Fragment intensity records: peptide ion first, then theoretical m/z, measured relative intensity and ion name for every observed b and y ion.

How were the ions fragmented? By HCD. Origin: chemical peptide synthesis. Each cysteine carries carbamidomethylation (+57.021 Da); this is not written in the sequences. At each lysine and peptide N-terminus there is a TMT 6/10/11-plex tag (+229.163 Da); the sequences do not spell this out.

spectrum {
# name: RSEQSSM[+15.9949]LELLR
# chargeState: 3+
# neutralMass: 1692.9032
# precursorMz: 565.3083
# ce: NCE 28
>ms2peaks
175.119|100.00 y1
237.155|16.00 b2^2+
288.203|11.00 y2
301.677|52.98 b3^2+
365.706|18.01 b4^2+
395.728|6.00 y6^2+
401.287|56.01 y3
409.222|18.01 b5^2+
439.244|13.00 y7^2+
452.738|26.00 b6^2+
526.256|32.01 b7^2+
530.330|35.01 y4
582.798|24.00 b8^2+
602.346|9.00 b3
643.414|34.01 y5
647.319|98.00 b9^2+
703.861|79.00 b10^2+
760.403|40.99 b11^2+
790.449|14.00 y6
877.481|9.00 y7
}

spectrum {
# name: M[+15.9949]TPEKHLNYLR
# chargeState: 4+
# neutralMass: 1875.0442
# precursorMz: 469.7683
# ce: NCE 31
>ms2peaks
175.119|20.00 y1
288.203|7.00 y2
339.700|5.00 y5^2+
377.206|4.00 b1
391.575|36.01 y7^3+
400.227|32.01 b6^3+
408.230|23.00 y6^2+
437.921|7.00 b7^3+
451.266|25.00 y3
466.940|34.01 y9^3+
475.936|11.00 b8^3+
478.253|11.00 b2
500.623|9.00 y10^3+
530.290|5.00 b9^3+
531.307|50.98 b5^2+
565.309|100.00 y4
567.985|2.00 b10^3+
586.859|11.00 y7^2+
599.836|26.00 b6^2+
651.380|4.00 y8^2+
656.378|3.00 b7^2+
678.393|56.98 y5
699.906|10.00 y9^2+
704.349|8.00 b4
750.430|4.00 y10^2+
815.452|9.00 y6
}

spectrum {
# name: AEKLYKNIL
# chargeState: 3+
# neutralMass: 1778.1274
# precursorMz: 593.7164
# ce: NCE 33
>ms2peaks
301.207|44.44 b1
394.258|72.20 b3^2+
430.250|66.64 b2
450.800|83.32 b4^2+
532.331|77.76 b5^2+
675.450|66.64 y7^2+
716.487|55.53 y4
739.971|100.00 y8^2+
879.550|44.44 y5
992.634|27.76 y6
}

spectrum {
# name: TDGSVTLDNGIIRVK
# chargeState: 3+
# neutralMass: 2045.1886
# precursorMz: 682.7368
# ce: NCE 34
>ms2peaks
331.218|10.00 b1
372.768|3.00 y4^2+
376.276|37.99 y1
446.245|31.01 b2
457.821|5.00 y6^2+
475.344|20.00 y2
503.266|5.00 b3
514.843|100.00 y7^2+
590.298|18.01 b4
628.898|3.00 y9^2+
631.445|3.00 y3
679.422|8.00 y10^2+
689.367|18.99 b5
728.956|3.00 y11^2+
744.529|4.00 y4
786.433|7.00 b13^2+
790.414|16.00 b6
800.983|26.00 y13^2+
835.967|3.00 b14^2+
858.496|11.00 y14^2+
903.498|7.00 b7
914.635|3.00 y6
1018.525|35.01 b8
1028.678|10.00 y7
1132.568|3.00 b9
1143.705|9.00 y8
1189.590|10.00 b10
1256.789|5.00 y9
1302.674|2.00 b11
1357.836|7.00 y10
1415.758|1.00 b12
1456.905|2.00 y11
}

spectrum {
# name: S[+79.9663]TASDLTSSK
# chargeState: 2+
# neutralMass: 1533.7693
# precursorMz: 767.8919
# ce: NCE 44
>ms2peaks
376.276|100.00 y1
397.169|30.00 b1
463.308|79.98 y2
550.340|77.98 y3
569.253|4.00 b3
651.387|54.98 y4
764.472|48.00 y5
771.312|6.00 b5
879.498|9.00 y6
966.531|15.00 y7
1037.568|9.00 y8
}

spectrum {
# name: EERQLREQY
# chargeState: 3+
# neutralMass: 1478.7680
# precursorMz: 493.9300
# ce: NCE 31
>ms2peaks
182.081|27.83 y1
310.140|3.09 y2
322.682|28.86 b3^2+
359.213|50.54 b1
386.711|13.40 b4^2+
443.253|21.66 b5^2+
496.767|36.08 y7^2+
521.304|4.12 b6^2+
561.289|100.00 y8^2+
585.825|48.46 b7^2+
595.283|8.25 y4
644.357|8.25 b3
708.367|15.47 y5
836.426|25.78 y6
}

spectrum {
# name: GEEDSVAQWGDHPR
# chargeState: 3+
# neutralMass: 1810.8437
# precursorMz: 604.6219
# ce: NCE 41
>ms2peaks
175.119|33.01 y1
205.119|5.00 y3^2+
262.632|1.00 y4^2+
272.172|50.98 y2
287.192|6.00 b1
291.143|2.00 y5^2+
384.183|2.00 y6^2+
409.231|85.01 y3
416.234|18.99 b2
524.258|4.00 y4
545.277|21.00 b3
581.279|33.01 y5
660.304|100.00 b4
747.336|79.98 b5
767.358|27.00 y6
846.404|18.99 b6
895.417|8.00 y7
917.441|11.00 b7
966.454|10.00 y8
1045.500|4.00 b8
}

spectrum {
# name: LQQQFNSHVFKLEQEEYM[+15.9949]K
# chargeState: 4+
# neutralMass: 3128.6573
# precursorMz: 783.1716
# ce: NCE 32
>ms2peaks
343.254|20.00 b1
343.691|10.00 y3^2+
376.276|39.99 y1
471.313|20.00 b2
523.311|20.00 y2
599.371|20.00 b3
606.014|50.00 b11^3+
606.820|100.00 b8^2+
643.709|30.00 b12^3+
656.354|60.01 b9^2+
685.704|20.00 y12^3+
686.374|39.99 y3
686.723|60.01 b13^3+
714.715|10.00 y13^3+
727.430|50.00 b4
729.409|39.99 b14^3+
729.888|10.00 b10^2+
772.423|60.01 b15^3+
815.437|79.98 b16^3+
836.455|20.00 y9^2+
869.792|20.00 b17^3+
874.498|20.00 b5
909.989|79.98 y10^2+
944.460|10.00 y5
959.523|60.01 y11^2+
988.541|20.00 b6
1028.053|10.00 y12^2+
1029.580|10.00 b13^2+
1072.518|10.00 y6
1075.573|30.00 b7
}

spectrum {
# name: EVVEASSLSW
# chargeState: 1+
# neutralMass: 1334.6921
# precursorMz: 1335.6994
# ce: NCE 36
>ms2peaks
205.097|1.00 y1
292.129|3.00 y2
359.213|83.01 b1
458.281|91.99 b2
557.350|60.99 b3
686.392|100.00 b4
757.429|48.00 b5
844.461|35.01 b6
931.493|18.01 b7
1044.578|4.00 b8
1131.609|3.00 b9
}

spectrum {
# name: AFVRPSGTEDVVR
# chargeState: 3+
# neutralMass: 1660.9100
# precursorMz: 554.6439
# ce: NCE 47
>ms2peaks
175.119|100.00 y1
274.187|11.00 y2
301.207|54.00 b1
352.226|6.00 b4^2+
373.256|54.98 y3
448.276|79.98 b2
472.779|3.00 b7^2+
488.283|13.00 y4
523.303|4.00 b8^2+
547.344|23.00 b3
587.825|11.00 b9^2+
617.325|5.00 y5
645.338|64.01 b10^2+
681.362|3.00 y12^2+
718.373|4.00 y6
775.394|12.00 y7
862.427|17.00 y8
959.479|31.01 y9
1289.669|2.00 b10
}

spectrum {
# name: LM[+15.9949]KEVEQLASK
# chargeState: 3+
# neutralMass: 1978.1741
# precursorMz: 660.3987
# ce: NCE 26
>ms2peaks
343.254|18.01 b1
376.276|24.00 y1
424.277|6.00 b3^2+
463.308|45.00 y2
488.799|29.00 b4^2+
534.345|79.98 y3
538.333|39.99 b5^2+
602.854|64.99 b6^2+
647.429|38.99 y4
666.883|75.00 b7^2+
723.426|100.00 b8^2+
745.453|11.00 y9^2+
758.944|60.01 b9^2+
775.488|32.01 y5
802.460|18.99 b10^2+
818.971|18.99 y10^2+
904.530|22.00 y6
1003.599|10.00 y7
1204.701|3.00 b6
}

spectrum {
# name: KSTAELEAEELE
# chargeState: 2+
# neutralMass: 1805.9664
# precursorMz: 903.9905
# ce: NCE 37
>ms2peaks
148.060|11.00 y1
261.145|10.00 y2
544.839|43.99 b6^2+
587.428|8.00 b1
609.361|100.00 b7^2+
644.879|49.00 b8^2+
674.460|4.00 b2
709.401|35.01 b9^2+
773.922|13.00 b10^2+
775.508|4.00 b3
846.545|6.00 b4
975.588|18.99 b5
1088.672|7.00 b6
1217.714|9.00 b7
1288.751|3.00 b8
1417.794|3.00 b9
}